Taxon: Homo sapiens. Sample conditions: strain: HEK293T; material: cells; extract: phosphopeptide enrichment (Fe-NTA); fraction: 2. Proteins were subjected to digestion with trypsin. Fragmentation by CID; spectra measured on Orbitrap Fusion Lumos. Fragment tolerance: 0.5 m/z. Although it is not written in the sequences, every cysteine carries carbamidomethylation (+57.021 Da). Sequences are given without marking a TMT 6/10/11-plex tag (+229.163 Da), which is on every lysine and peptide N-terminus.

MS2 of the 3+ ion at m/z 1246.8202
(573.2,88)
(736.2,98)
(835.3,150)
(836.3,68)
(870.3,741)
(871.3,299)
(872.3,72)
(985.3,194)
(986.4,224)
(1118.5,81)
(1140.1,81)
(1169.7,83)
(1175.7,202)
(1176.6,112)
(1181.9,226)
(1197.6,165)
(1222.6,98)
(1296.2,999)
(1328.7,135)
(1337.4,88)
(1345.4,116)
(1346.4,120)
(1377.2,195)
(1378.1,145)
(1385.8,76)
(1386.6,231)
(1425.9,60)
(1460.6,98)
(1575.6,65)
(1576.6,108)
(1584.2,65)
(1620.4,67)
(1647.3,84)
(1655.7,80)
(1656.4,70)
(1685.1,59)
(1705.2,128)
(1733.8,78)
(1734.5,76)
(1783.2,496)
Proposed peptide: DDIYVS[Phospho]DVEDDGDDTS[Phospho]LDS[Phospho]DLDPEELAGVR, probability 0.50 or DDIYVS[Phospho]DVEDDGDDT[Phospho]SLDS[Phospho]DLDPEELAGVR, probability 0.20 or DDIYVS[Phospho]DVEDDGDDT[Phospho]S[Phospho]LDSDLDPEELAGVR, probability 0.10
These differ only in where the modification sits.
From protein: pre-rRNA 2'-O-ribose RNA methyltransferase FTSJ3 (FTSJ3, Q8IY81)
Protein's organism: Homo sapiens
Peak annotations, taking the likeliest candidate:
(573.2,88) [b3]
(736.2,98) [b4]
(835.3,150) [b5]
(836.3,68) [b5 M+1]
(870.3,741) [y8]
(871.3,299) [y8 M+1]
(872.3,72) [?]
(985.3,194) [y9]
(986.4,224) [?]
(1118.5,81) [b8-98]
(1140.1,81) [y20^2]
(1169.7,83) [?]
(1175.7,202) [?]
(1176.6,112) [?]
(1181.9,226) [?]
(1197.6,165) [y21^2]
(1222.6,98) [?]
(1296.2,999) [?]
(1328.7,135) [b21-98^2]
(1337.4,88) [?]
(1345.4,116) [b9]
(1346.4,120) [b9 M+1]
(1377.2,195) [b21^2]
(1378.1,145) [?]
(1385.8,76) [b22-98^2]
(1386.6,231) [?]
(1425.9,60) [b22-18^2]
(1460.6,98) [b10]
(1575.6,65) [b11]
(1576.6,108) [?]
(1584.2,65) [?]
(1620.4,67) [b26-98^2]
(1647.3,84) [?]
(1655.7,80) [b27-98^2]
(1656.4,70) [?]
(1685.1,59) [?]
(1705.2,128) [?]
(1733.8,78) [b29-98^2]
(1734.5,76) [?]
(1783.2,496) [b29^2]